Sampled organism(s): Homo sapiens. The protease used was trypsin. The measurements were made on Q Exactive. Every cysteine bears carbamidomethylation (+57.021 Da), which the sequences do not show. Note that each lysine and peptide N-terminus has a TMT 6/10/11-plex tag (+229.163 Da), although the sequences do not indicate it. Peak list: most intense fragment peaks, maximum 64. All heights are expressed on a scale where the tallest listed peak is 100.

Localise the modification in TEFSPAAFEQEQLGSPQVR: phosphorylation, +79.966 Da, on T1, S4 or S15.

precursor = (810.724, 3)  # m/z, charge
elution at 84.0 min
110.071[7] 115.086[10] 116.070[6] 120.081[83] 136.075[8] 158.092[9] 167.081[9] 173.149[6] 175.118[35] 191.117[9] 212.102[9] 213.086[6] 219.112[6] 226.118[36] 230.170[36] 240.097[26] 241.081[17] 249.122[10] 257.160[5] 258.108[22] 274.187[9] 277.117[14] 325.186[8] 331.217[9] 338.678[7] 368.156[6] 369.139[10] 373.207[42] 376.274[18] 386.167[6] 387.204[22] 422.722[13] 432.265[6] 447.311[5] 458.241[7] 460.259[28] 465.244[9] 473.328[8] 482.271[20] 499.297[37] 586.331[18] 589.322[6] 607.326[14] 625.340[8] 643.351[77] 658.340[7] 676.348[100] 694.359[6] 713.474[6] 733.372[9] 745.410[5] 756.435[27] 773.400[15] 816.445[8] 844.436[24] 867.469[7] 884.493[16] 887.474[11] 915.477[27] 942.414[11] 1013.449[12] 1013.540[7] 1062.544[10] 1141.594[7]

Assigned site S4: TEFS[Phospho]PAAFEQEQLGSPQVR. ion(s): b1 at 331.217, b2 at 460.259 and b3 at 607.326 | fits: S4 | does not fit: T1. Compatible with y5 at 586.331, y6 at 643.351 and y7 at 756.435: S4. Not compatible: S15.

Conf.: 99%
What each peak is: 676.348: b4-H3PO4; 120.081: imm F; 643.351: y6; 499.297: y4; 226.118: PQ internal; 230.170: tag ion; 175.118: y1; 460.259: b2; 756.435: y7; 915.477: b7-H3PO4; 240.097: EQ-H2O internal; 844.436: b6-H3PO4; 387.204: PAAF internal; 258.108: EQ internal; 482.271: y4-NH3; 586.331: y5; 884.493: y8; 773.400: b5-H3PO4; 607.326: b3; 277.117: EF internal; 1013.449: b7; 942.414: b6; 249.122: EF-CO internal; 1062.544: b8-H3PO4; 331.217: b1; 158.092: y1-NH3; 191.117: AF-CO internal; 274.187: y2; 325.186: PQV internal; 625.340: y6-H2O; 1141.594: y10; 1013.540: y9; 867.469: y8-NH3; 432.265: a2; 219.112: AF internal; 386.167: QEQ internal; 589.322: b3-H2O; 368.156: QEQ-H2O internal; 257.160: y2-NH3